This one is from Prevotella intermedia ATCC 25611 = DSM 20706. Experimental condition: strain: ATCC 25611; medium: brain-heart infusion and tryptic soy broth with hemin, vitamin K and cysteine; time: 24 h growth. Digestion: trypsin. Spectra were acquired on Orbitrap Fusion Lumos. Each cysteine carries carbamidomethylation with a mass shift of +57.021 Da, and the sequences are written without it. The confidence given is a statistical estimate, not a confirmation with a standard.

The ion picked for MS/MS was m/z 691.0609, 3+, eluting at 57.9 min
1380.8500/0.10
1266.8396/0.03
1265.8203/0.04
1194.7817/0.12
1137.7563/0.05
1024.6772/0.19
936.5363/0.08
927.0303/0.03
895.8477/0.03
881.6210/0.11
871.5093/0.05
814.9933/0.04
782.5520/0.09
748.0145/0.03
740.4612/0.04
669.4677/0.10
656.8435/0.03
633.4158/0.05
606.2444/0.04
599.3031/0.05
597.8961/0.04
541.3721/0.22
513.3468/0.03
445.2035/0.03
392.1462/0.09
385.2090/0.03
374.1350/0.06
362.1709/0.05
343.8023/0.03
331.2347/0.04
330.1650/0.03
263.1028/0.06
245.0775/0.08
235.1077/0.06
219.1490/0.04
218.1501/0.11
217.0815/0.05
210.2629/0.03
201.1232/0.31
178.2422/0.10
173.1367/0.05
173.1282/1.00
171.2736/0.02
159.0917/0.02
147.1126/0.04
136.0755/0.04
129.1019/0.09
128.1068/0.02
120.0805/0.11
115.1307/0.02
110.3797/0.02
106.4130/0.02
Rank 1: TVEDFVDAGIE(+14.02)VLKPIIAK (0.90)
Modifications: methylation on E11 | Precursor error: -0.2 ppm | Cleavages seen: 15 of 18 | Observed mass: 2070.161 Da | Order not fixed by the main ion series: T1-V2, D4-F5, P15-I16
Fragment matches: 173.1282 [a(2)], 201.1232 [b(2)], 541.3721 [y(5)], 1024.6772 [y(9)], 1194.7817 [y(11)], 881.6210 [y(8)], 218.1501 [y(2)], 120.0805 [F immonium], 1380.8500 [y(13)], 669.4677 [y(6)], 392.1462 [int(EDF)], 129.1019 [y(1)-H2O], 782.5520 [y(7)], 245.0775 [int(ED)], 263.1028 [int(DF)], 374.1350 [int(EDF-H2O)], 235.1077 [int(DF-CO)], 871.5093 [y(16)(2+)], 362.1709 [int(DFV)], 1137.7563 [y(10)], 633.4158 [y(12)(2+)], 217.0815 [int(ED-CO)], 740.4612 [y(14)(2+)], 147.1126 [y(1)], 1265.8203 [y(12)], 597.8961 [y(11)(2+)], 331.2347 [y(3)], 385.2090 [int(AGIE(+14.02))], 927.0303 [y(17)-H2O(2+)], 330.1650 [b(3)]